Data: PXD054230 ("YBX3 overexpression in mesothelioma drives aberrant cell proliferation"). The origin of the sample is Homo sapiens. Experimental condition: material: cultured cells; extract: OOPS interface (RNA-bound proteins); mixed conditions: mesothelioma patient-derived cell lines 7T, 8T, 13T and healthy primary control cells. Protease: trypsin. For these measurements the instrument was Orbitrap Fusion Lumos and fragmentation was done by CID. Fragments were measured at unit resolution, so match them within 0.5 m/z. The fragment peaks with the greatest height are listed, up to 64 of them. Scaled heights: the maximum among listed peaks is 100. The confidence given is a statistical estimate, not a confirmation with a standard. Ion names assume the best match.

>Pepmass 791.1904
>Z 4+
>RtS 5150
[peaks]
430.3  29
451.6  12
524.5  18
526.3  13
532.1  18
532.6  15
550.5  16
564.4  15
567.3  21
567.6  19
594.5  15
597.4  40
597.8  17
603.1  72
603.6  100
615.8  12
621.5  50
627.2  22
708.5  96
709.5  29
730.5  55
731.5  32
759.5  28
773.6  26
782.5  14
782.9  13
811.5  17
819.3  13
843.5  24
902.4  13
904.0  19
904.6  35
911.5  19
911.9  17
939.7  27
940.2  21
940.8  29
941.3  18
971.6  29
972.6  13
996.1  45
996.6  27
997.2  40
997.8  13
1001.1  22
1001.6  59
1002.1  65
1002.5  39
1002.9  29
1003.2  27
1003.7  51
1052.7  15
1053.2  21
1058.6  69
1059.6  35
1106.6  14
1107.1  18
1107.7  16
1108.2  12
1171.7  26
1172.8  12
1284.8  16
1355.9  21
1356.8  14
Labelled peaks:
| m/z | ion |
|---|---|
| 430.3 | y4 |
| 567.3 | y5 |
| 594.5 | b3 |
| 708.5 | b4 |
| 709.5 | b4 iso1 |
| 730.5 | y6 |
| 731.5 | y6 iso1 |
| 843.5 | y7 |
| 904.0 | b11^2+ |
| 939.7 | b12^2+ |
| 971.6 | y8 |
| 972.6 | y8 iso1 |
| 996.1 | b13^2+ |
| 1001.1 | y15^2+ |
| 1052.7 | b14^2+ |
| 1058.6 | y9 |
| 1059.6 | y9 iso1 |
| 1171.7 | y10 |
| 1172.8 | y10 iso1 |
| 1284.8 | y11 or y20^2+ |
| 1355.9 | y12 or y22^2+ |
Best hit: [TMTpro]-FAANPNQNK[TMTpro]NVALLSQLYHSPAR (prob. 99%)
Modifications: a TMTpro tag on the N-terminus and a TMTpro tag on K9
Chemical formula: C129[13C]14H227N37[15N]4O39
Calculated monoisotopic mass: 3160.7391 Da
Error: -2.1 ppm
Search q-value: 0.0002
From protein: ELAV-like protein 1 (ELAVL1, Q15717)
Location: 183-205
Neutral mass: 3160.732 Da
Order not fixed by the main ion series: F1-A3, P5-N8, K9-V11, S20-R23